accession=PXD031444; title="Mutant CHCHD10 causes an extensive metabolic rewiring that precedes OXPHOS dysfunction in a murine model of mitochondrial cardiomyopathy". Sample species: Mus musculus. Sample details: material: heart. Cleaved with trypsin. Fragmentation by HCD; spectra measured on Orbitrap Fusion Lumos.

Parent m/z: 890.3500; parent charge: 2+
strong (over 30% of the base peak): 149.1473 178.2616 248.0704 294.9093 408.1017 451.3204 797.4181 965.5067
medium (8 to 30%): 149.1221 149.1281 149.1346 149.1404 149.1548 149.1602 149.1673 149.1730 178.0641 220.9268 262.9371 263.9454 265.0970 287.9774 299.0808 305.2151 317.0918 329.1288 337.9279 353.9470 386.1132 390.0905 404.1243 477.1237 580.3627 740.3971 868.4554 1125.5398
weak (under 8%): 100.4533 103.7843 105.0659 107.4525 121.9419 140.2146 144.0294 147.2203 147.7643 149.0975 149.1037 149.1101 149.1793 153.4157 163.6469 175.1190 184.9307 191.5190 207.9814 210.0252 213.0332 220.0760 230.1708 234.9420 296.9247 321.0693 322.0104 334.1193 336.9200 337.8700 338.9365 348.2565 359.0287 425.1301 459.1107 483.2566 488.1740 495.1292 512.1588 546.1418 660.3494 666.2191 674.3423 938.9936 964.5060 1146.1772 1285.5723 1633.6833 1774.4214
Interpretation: SC[+57.0215]C[+57.0215]SC[+57.0215]C[+57.0215]PAGC[+57.0215]EK[+304.2071]
Posterior probability: 0.99
Chemical formula: C60[13C]7H111N19[15N]2O25S5
Calculated mass: 1778.6839 Da
Precursor mass error: +0.9 ppm
Intensity explained: 38%
Bonds covered: 10 of 11
Protein match: Metallothionein-3 (Mt3, P28184)
Neutral mass: 1778.685 Da
Order not shown by the fragments: S1-C2
Interpreted peaks: y6 = 965.51; y4 = 797.42; b2 = 248.07; b3 = 408.10; y1 = 451.32; y3 = 740.40; y2 = 580.36; y7 = 1125.54; y5 = 868.46; b4-H2O = 477.12; b3-H2O = 390.09; whole tag = 305.22; C[+57.0215]PA internal = 329.13; y6^2+ = 483.26; y8 = 1285.57; a2 = 220.08; b4 = 495.13